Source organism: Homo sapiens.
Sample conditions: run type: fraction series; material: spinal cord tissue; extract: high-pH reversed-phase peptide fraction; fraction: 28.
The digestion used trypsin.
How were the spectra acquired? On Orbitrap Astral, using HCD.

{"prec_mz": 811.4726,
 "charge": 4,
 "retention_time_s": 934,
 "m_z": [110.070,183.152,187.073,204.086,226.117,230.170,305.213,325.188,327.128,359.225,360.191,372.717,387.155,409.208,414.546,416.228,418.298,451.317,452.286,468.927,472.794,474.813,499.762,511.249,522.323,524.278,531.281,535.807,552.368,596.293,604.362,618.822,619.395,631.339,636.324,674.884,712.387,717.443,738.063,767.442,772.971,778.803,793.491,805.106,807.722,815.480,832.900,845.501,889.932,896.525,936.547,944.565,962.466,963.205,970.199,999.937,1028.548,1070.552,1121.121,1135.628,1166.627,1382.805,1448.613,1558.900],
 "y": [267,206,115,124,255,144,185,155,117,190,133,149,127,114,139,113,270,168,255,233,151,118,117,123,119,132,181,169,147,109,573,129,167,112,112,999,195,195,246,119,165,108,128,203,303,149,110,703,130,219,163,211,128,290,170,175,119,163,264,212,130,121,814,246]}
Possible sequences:
1. (tmtpro)-LGEIQVVDAASLLAPLPQVQAVTISHIR, 0.90
Mass error: -3.4 ppm; Share of listed intensity explained: 33%; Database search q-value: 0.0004; Source protein: Cytosolic endo-beta-N-acetylglucosaminidase (ENGASE, Q8NFI3); Taxon: Homo sapiens; Residues whose order the peaks leave open: G2-E3, V7-L13, P15-L16, P17-Q20, A21-R28
Assignments:
  896.525 y8
  674.884 y12^2+
  1558.900 y14
  815.480 y15^2+
  418.298 b1
  604.362 b3
  717.443 b4
  845.501 b5
  944.565 b6
  325.188 internal PQV
  524.278 internal PQVQA
  110.070 imm(H)
  305.213 cleaved tag